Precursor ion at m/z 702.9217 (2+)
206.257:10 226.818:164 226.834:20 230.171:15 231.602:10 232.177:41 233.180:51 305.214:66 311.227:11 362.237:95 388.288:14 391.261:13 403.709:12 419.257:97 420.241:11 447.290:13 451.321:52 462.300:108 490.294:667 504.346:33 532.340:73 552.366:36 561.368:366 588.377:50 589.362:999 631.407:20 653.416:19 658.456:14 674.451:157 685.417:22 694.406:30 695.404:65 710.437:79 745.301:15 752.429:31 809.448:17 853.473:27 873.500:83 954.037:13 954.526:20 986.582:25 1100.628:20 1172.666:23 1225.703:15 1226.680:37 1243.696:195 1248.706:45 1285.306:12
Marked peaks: intact tag 305.214; a1 391.261; b1 419.257; y1 451.321; a2 504.346; b2 532.340; y2 552.366; y3 653.416; precursor-NH3++ 694.406; b3 695.404; y4 710.437; b4 752.429; b5 853.473; y5 873.500; b6 954.526; y6 986.582
Candidate: (+304.21)-NIYGTTK(+304.21)
Estimated confidence: confident
Next best: none in contention
Intensity explained: 19%; Cleavages seen: 6 of 6; Residues whose order the peaks leave open: none

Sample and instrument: Protein cleavage by trypsin. Acquired on Orbitrap Fusion Lumos.